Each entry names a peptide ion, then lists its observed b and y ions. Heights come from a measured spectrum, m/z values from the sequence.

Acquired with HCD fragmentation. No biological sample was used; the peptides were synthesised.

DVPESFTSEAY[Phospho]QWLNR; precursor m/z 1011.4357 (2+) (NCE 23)
175.119 1 y1
289.162 4 y2
402.246 3 y3
588.325 3 y4
675.298 1 b6
716.384 2 y5
904.388 100 y14^2+
959.414 5 y6
1030.451 5 y7
1159.493 1 y8
1246.525 6 y9
1347.573 7 y10
1494.641 3 y11
1581.673 3 y12

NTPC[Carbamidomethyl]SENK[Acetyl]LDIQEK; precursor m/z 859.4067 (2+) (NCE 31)
147.113 6 y1
216.098 11 b2
276.155 10 y2
404.214 13 y3
517.298 20 y4
632.325 23 y5
703.335 6 y11^2+
745.409 19 y6
751.861 100 y12^2+
802.385 6 y13^2+
915.515 13 y7
1029.557 14 y8
1158.600 9 y9
1245.632 28 y10
1405.663 13 y11
1502.716 24 y12

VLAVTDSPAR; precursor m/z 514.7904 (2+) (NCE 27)
213.160 57 b2
284.197 43 b3
323.661 2 y6^2+
343.209 3 y3
373.196 3 y7^2+
383.265 6 b4
408.714 2 y8^2+
430.241 16 y4
465.256 4 y9^2+
484.313 1 b5
545.268 16 y5
646.315 69 y6
745.384 36 y7
816.421 100 y8
929.505 6 y9

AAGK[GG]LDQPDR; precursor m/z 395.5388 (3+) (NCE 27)
143.081 20 b2
175.119 26 y1
194.103 13 y3^2+
200.103 1 b3
221.624 2 b4^2+
290.146 7 y2
335.680 3 b6^2+
387.199 100 y3
442.241 6 b4
493.257 10 y7^2+
515.257 23 y4
521.767 7 y8^2+
555.325 7 b5
557.286 4 y9^2+
630.284 27 y5
670.352 12 b6
743.368 31 y6

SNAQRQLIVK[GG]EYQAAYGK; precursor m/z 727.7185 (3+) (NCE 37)
147.113 33 y1
202.082 30 b2
204.134 77 y2
273.119 10 b3
279.143 5 b5^2+
343.172 13 b6^2+
367.198 72 y3
399.714 6 b7^2+
438.235 41 y4
456.257 9 b8^2+
509.272 48 y5
557.279 39 b5
586.291 6 y9^2+
637.330 18 y6
685.338 60 b6
798.422 100 b7
800.394 47 y7
911.506 92 b8
929.436 43 y8
1010.574 61 b9
1171.574 15 y9
1270.643 9 y10

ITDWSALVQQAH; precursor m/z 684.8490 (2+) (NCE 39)
156.077 100 y1
215.139 28 b2
227.114 56 y2
330.166 24 b3
355.172 28 y3
427.230 10 y8^2+
483.231 23 y4
516.245 3 b4
582.299 31 y5
603.277 2 b5
674.314 5 b6
695.383 15 y6
766.421 13 y7
853.453 16 y8
1039.532 3 y9
1154.559 2 y10

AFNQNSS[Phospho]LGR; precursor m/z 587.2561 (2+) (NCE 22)
175.119 9 y1
219.113 40 b2
232.140 24 y2
333.156 16 b3
345.224 13 y3
421.182 5 y7^2+
461.214 18 b4
478.203 100 y8^2+
512.223 21 y4
551.737 21 y9^2+
575.257 17 b5
599.255 27 y5
713.298 47 y6
841.356 12 y7
955.399 51 y8

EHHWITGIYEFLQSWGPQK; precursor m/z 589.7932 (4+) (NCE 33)
147.113 17 y1
267.109 7 b2
275.171 3 y2
308.166 2 y5^2+
351.682 2 y6^2+
372.224 40 y3
404.168 19 b3
415.711 3 y7^2+
429.246 90 y4
431.204 15 b7^2+
472.253 2 y8^2+
487.746 77 b8^2+
569.277 50 b9^2+
590.247 14 b4
615.325 47 y5
633.799 97 b10^2+
702.357 100 y6
707.333 31 b11^2+
763.875 2 b12^2+
804.379 9 b6
827.904 2 b13^2+
830.416 56 y7
861.400 26 b7
943.500 16 y8
974.484 59 b8
1137.548 16 b9
1266.590 26 b10
1413.659 3 b11

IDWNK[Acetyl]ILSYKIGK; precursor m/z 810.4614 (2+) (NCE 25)
147.113 24 y1
204.134 29 y2
317.218 13 y3
445.313 12 y4
529.241 10 b4
695.409 48 y6
696.406 100 y11^2+
699.346 36 b5
753.919 50 y12^2+
808.493 48 y7
812.430 22 b6
921.577 35 y8
925.514 8 b7
1091.682 10 y9
1205.725 13 y10
1416.789 25 b11
1473.810 10 b12

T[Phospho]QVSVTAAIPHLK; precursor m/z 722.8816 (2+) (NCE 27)
147.113 5 y1
260.197 4 y2
310.080 10 b2
397.256 3 y3
409.148 16 b3
494.309 91 y4
496.180 1 b4
518.811 2 y10^2+
568.345 10 y11^2+
607.393 16 y5
632.375 5 y12^2+
678.430 23 y6
749.467 28 y7
838.371 2 b8
850.515 84 y8
949.583 27 y9
951.455 1 b9
1036.615 100 y10
1135.683 33 y11
1263.742 3 y12

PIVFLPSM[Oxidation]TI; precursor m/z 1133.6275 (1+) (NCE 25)
211.144 4 b2
310.213 11 b3
380.185 2 y3
457.281 25 b4
467.217 1 y4
564.270 100 y5
570.365 28 b5
667.418 4 b6
677.354 17 y6
754.450 2 b7
824.422 7 y7
901.485 6 b8
923.491 2 y8
1002.533 3 b9

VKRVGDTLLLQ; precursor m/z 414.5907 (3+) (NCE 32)
147.076 100 y1
260.160 11 y2
328.198 3 b6^2+
378.722 13 b7^2+
384.272 6 b3
435.264 38 b8^2+
491.806 13 b9^2+
540.362 3 b5
655.389 22 b6
756.436 22 b7
869.520 67 b8
982.604 29 b9

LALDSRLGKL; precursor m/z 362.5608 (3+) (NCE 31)
132.102 17 y1
185.128 32 b2
260.197 5 y2
317.218 3 y3
337.221 28 y6^2+
394.735 21 y7^2+
451.277 33 y8^2+
477.790 4 b9^2+
486.795 19 y9^2+
586.404 2 y5
656.373 2 b6
673.436 39 y6
788.462 100 y7
901.547 5 y8

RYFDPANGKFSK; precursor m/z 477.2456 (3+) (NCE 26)
147.113 3 y1
234.145 2 y2
283.668 2 y5^2+
291.637 3 b4^2+
320.172 3 b2
340.164 11 b5^2+
340.690 3 y6^2+
375.682 1 b6^2+
381.213 5 y3
424.735 51 y8^2+
467.240 6 b3
509.308 2 y4
566.330 12 y5
582.267 100 b4
598.796 1 b10^2+
642.312 3 b11^2+
679.320 8 b5
680.373 35 y6
750.357 10 b6
751.410 9 y7
848.462 2 y8
864.400 1 b7